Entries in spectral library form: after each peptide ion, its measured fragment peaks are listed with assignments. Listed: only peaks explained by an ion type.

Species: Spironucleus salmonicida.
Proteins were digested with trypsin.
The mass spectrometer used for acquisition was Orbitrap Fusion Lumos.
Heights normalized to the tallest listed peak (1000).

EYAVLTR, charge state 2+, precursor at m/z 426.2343
<p m="136.0754" h="256"/> (immonium Y), <p m="143.1176" h="85"/> (internal-AV-CO), <p m="158.0919" h="29"/> (y1-NH3)
<p m="171.1121" h="48"/> (internal-AV), <p m="175.1186" h="200"/> (y1), <p m="259.1394" h="87"/> (y2-NH3)
<p m="265.1175" h="343"/> (a2), <p m="275.1015" h="86"/> (b2-H2O), <p m="276.1659" h="228"/> (y2)
<p m="293.1123" h="60"/> (b2), <p m="346.1385" h="124"/> (b3-H2O), <p m="371.2388" h="29"/> (y3-H2O)
<p m="372.2224" h="78"/> (y3-NH3), <p m="389.2496" h="1000"/> (y3), <p m="445.2071" h="16"/> (b4-H2O)
<p m="488.3177" h="493"/> (y4), <p m="559.3545" h="864"/> (y5), <p m="722.4161" h="53"/> (y6)
Posterior probability: 0.99

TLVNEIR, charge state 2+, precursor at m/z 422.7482
<p m="175.1178" h="102"/> (y1), <p m="187.1431" h="788"/> (a2), <p m="214.1169" h="14"/> (internal-VN)
<p m="215.1378" h="237"/> (b2), <p m="244.0912" h="21"/> (internal-NE), <p m="271.1742" h="28"/> (y2-NH3)
<p m="288.2015" h="207"/> (y2), <p m="343.1589" h="47"/> (internal-VNE), <p m="417.2430" h="56"/> (y3)
<p m="514.2591" h="76"/> (y4-NH3), <p m="531.2861" h="410"/> (y4), <p m="613.3274" h="18"/> (y5-NH3)
<p m="630.3530" h="1000"/> (y5), <p m="743.4357" h="76"/> (y6)
Posterior probability: 0.99

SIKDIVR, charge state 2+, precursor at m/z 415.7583
<p m="173.1281" h="641"/> (a2), <p m="175.1186" h="144"/> (y1), <p m="185.1645" h="28"/> (internal-IV-CO)
<p m="201.1229" h="80"/> (b2), <p m="213.1594" h="11"/> (internal-IV), <p m="229.1179" h="16"/> (internal-DI)
<p m="257.1597" h="29"/> (y2-NH3), <p m="274.1867" h="40"/> (y2), <p m="307.1861" h="153"/> (y5-NH3^2)
<p m="315.6996" h="182"/> (y5^2), <p m="357.2112" h="15"/> (internal-IKD), <p m="372.2413" h="47"/> (y6^2)
<p m="387.2704" h="316"/> (y3), <p m="444.2448" h="16"/> (b4), <p m="502.2972" h="605"/> (y4)
<p m="613.3656" h="44"/> (y5-NH3), <p m="630.3914" h="1000"/> (y5)
Posterior probability: 0.99